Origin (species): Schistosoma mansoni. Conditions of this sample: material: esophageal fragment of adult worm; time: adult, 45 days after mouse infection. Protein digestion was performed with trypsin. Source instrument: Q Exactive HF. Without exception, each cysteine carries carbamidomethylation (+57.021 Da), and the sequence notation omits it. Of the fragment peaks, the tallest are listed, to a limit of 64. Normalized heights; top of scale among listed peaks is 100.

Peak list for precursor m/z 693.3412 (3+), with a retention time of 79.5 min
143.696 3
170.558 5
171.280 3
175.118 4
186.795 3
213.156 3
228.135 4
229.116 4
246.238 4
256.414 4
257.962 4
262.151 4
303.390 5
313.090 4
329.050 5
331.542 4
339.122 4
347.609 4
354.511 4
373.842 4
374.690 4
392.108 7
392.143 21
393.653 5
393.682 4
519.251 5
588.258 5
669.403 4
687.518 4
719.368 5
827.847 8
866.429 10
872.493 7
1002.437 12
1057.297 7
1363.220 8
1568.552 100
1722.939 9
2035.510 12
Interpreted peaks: y1 at 175.118, y2 at 262.151, y4 at 519.251, y6 at 719.368, y7 at 866.429, b8 at 1002.437
Candidate sequences:
#1 [Acetyl]-MDLLDKDEPIFSIQESR [very likely]
Mods: acetylation on the N-terminus
Theoretical neutral mass: 2077.0038 Da
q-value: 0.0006
Neutral mass: 2077.002 Da
Order not shown by the fragments: M1-E8, P9-I10, S12-I13, Q14-E15